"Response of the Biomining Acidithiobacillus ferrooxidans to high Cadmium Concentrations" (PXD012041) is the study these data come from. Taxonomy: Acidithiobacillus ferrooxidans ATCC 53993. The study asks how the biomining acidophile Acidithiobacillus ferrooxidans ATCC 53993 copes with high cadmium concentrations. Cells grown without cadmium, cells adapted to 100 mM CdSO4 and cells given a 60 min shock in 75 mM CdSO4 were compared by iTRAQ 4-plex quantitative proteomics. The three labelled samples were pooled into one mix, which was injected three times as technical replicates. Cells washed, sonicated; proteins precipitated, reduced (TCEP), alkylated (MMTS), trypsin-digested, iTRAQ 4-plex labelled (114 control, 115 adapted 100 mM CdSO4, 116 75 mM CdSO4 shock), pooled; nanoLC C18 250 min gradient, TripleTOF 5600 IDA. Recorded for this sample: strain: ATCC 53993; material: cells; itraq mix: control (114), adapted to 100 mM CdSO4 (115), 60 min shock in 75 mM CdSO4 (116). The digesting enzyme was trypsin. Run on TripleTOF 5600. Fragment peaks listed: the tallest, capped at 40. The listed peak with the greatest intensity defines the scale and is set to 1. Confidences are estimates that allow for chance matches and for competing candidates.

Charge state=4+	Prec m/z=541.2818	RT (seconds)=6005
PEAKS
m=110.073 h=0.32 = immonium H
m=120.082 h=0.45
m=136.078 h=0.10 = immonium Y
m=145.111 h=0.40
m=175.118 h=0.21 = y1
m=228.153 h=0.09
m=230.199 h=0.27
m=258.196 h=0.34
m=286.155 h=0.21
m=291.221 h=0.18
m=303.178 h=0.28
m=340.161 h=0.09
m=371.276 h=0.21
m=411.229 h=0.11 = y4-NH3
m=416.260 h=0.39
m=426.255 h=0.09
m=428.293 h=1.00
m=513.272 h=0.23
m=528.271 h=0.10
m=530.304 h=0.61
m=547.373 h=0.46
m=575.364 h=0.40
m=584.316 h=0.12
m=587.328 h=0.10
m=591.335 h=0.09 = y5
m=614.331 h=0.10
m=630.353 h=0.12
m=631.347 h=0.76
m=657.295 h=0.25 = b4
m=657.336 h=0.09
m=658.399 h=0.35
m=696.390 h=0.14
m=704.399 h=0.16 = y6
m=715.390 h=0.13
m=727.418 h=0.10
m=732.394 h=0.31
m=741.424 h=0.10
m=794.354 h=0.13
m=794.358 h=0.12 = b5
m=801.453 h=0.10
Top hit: [+144.1021]-YYGEHLLDHSVIYPGVR, probability 70%; or [+144.1021]-YYGEHLLDHSVLYPGVR, probability 20%
The I/L forms fit the peaks equally well.
Neutral mass: 2161.098 Da